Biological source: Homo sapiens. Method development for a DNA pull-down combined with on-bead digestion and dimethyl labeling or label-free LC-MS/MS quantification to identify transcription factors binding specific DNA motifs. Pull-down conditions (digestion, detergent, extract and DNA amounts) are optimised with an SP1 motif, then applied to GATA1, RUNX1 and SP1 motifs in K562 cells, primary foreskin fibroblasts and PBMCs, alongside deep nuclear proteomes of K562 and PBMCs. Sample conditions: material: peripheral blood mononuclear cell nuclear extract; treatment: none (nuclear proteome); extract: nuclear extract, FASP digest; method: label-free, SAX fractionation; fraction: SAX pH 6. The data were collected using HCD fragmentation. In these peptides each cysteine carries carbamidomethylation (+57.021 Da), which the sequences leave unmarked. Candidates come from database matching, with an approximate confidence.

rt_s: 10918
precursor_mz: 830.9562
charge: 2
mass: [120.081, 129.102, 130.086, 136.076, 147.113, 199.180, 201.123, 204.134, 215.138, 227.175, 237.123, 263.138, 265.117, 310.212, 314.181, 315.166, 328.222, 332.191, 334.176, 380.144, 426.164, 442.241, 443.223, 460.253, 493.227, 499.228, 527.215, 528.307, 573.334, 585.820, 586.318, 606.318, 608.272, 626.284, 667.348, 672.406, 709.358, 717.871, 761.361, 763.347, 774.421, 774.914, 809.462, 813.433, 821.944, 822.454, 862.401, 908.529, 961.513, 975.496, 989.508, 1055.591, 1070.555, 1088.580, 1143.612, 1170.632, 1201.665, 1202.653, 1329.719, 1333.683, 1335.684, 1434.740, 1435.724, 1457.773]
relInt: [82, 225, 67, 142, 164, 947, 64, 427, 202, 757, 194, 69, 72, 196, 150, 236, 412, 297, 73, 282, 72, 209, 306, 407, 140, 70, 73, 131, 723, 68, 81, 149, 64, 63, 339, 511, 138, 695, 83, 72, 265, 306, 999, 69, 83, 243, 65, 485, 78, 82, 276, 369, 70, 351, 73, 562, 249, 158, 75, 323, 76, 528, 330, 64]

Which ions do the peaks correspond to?
ion	m/z
y7	809.46
a2	199.18
b2	227.18
y5	573.33
y12 2+	717.87
y10	1170.63
y12	1434.74
y6	672.41
y8	908.53
y2	204.13
b3	328.22
y4	460.25
y9	1055.59
b9	1088.58
y11 2+	667.35
y11	1333.68
y4-NH3	443.22
y3	332.19
int TYD	380.14
b8	989.51
y13 2+	774.42
b10	1201.67
parent-NH3 2+	822.45
y3-NH3	315.17
y1-H2O	129.10
y4-H2O	442.24
int LT	215.14
b3-H2O	310.21
int TY-CO	237.12
y1	147.11
y3-H2O	314.18
b5	606.32
immonium Y	136.08
int LTYD	493.23
y12-NH3 2+	709.36
y9 2+	528.31
parent-H2O 2+	821.94
immonium F	120.08
y10 2+ isotope	586.32
a8	961.51
b11	1329.72
int TYDF	527.22
int TY	265.12
int YDF	426.16
b9-H2O	1070.56
int DFVH	499.23
y10 2+	585.82
y1-NH3	130.09
b12	1457.77

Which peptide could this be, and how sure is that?
ILTYDFVHVIQQGK
Est. probability: 99%

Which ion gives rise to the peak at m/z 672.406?
m/z 672.406 is due to y6, that is, the last 6 residues (VIQQGK), charge 1+.

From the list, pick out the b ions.
b2, b3, b5, b8, b9, b10, b11 and b12.

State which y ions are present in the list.
y1, y2, y3, y4, y5, y6, y7, y8, y9, y10, y11, y12 and y13.